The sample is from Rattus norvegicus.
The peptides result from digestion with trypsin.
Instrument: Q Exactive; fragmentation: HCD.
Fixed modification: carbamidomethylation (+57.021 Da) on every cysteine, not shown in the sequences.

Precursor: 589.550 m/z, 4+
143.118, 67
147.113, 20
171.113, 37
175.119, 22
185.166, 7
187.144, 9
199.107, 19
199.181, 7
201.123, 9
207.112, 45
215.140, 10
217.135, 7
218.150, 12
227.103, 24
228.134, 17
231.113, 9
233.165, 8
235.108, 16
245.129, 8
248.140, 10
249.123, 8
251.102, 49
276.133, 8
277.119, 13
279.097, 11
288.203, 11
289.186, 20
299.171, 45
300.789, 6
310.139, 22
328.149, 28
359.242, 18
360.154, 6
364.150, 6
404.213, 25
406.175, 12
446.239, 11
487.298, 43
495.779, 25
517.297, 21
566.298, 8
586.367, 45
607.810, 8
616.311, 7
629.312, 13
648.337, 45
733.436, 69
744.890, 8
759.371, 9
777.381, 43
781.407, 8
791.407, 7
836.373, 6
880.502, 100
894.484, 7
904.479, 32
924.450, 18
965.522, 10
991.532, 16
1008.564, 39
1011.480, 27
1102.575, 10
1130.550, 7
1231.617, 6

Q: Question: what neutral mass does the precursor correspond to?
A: With 1.00728 as the proton mass, (m/z − 1.00728) × 4 = 2354.171 Da.

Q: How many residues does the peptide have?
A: A total of 20 residues.

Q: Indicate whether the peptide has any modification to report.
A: No, none to report.

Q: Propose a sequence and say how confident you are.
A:
- FKKEEEIPETISFEMLDAAK	firm, 99%

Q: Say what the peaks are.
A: y1 (147.113), y2-17 (201.123), y2 (218.150), y3 (289.186), int PET-18 (310.139), int PET (328.149), int SFE (364.150), y4 (404.213), y5 (517.297), b10^2+ (616.311), y6 (648.337), y7-18 (759.371), y7 (777.381), b7 (904.479), y8 (924.450), y9 (1011.480), b10 (1231.617)
Probable co-eluting peptide: AVQFFVQALR [z=2] - b2 (171.113), y1 (175.119), y2 (288.203), b3 (299.171), y3 (359.242), b4 (446.239), y4 (487.298), y5 (586.367), y6 (733.436), y7 (880.502), y8 (1008.564)